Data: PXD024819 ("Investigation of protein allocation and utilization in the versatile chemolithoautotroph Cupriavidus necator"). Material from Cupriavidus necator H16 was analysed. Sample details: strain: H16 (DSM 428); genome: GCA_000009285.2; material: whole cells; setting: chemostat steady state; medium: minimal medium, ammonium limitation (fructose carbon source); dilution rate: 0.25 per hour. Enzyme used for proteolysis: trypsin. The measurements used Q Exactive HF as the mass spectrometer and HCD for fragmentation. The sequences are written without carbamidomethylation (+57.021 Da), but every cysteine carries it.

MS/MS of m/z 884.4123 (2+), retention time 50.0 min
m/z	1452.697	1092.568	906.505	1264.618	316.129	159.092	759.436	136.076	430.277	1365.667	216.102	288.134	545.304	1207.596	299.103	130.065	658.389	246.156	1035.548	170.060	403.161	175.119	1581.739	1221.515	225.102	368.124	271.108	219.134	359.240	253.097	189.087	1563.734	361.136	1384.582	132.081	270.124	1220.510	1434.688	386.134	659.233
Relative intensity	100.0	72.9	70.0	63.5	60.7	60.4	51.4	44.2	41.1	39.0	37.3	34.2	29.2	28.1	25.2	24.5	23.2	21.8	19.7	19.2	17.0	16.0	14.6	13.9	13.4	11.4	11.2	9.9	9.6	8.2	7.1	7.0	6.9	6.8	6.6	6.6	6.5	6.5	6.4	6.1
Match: WESTGDGEFTIDAIAR (99%)
Modifications: none
Precursor error: -0.6 ppm
Explained intensity: 76%
Organism: Cupriavidus necator
Precursor neutral mass: 1766.810 Da
Order taken from the database: none
Fragment assignments:
  159.092 immonium W
  175.119 y1
  189.087 internal ST
  246.156 y2
  288.134 a2
  316.129 b2
  359.240 y3
  361.136 internal STGD
  403.161 b3
  430.277 y4
  545.304 y5
  658.389 y6
  759.436 y7
  906.505 y8
  1035.548 y9
  1092.568 y10
  1207.596 y11
  1264.618 y12
  1365.667 y13
  1434.688 y14-H2O
  1452.697 y14
  1563.734 y15-H2O
  1581.739 y15